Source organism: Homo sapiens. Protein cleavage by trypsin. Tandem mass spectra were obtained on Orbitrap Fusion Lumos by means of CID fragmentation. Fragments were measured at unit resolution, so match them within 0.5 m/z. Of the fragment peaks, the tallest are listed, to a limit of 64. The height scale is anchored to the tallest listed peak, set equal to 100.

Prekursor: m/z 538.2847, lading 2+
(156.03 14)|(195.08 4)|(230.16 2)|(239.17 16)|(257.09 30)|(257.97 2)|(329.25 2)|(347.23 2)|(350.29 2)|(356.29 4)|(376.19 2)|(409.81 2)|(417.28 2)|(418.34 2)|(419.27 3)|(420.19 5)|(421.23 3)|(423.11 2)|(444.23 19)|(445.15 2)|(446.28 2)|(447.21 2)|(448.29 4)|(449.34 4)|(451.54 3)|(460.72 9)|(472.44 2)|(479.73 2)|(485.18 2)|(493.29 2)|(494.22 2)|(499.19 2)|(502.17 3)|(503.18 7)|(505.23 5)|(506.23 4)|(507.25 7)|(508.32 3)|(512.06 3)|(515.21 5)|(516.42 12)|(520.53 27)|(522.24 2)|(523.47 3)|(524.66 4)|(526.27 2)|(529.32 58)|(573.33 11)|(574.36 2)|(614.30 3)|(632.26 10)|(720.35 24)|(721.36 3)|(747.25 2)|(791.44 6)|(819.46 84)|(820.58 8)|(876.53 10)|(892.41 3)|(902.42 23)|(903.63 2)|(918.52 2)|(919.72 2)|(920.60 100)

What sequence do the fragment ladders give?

The precursor appears at m/z 538.2847 with charge 2+; its neutral mass is 1074.555 Da.

Take water plus a proton (19.018) as the start and read the y series from the C-terminus:
y1 156.03: +137.01 = H
y2 257.09: +101.06 = T
y3 356.29: +99.20 = V
y4 503.18: +146.89 = F
y5 632.26: +129.08 = E
The whole peptide (MH+) lies 443.30 above the last y ion, matching perhaps D + V, or L/I + T, after taking off the terminal +229.16 (order unknown)

b series, reading in from the N-terminus, initial value a proton (1.007):
b1 329.25: +328.24 = V with the terminal +229.16
b2 444.23: +114.98 = D
b3 573.33: +129.10 = E
b4 720.35: +147.02 = F
b5 819.46: +99.11 = V
b6 920.60: +101.14 = T
From the last b ion to the whole peptide (MH+ - H2O): 136.95 = H

The peptide matched here is [TMT6plex]-VDEFVTH; its mass is calculated as 1074.555 Da.

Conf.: 99%
Annotation:
156.03,y1+
239.17,y2-H2O+
257.09,y2+
329.25,b1+
356.29,y3+
444.23,b2+
445.15,b2+ iso1
485.18,y4-H2O+
503.18,y4+
529.32,p-H2O++
573.33,b3+
574.36,b3+ iso1
614.30,y5-H2O+
632.26,y5+
720.35,b4+
721.36,b4+ iso1
791.44,a5+
819.46,b5+
820.58,b5+ iso1
902.42,b6-H2O+
920.60,b6+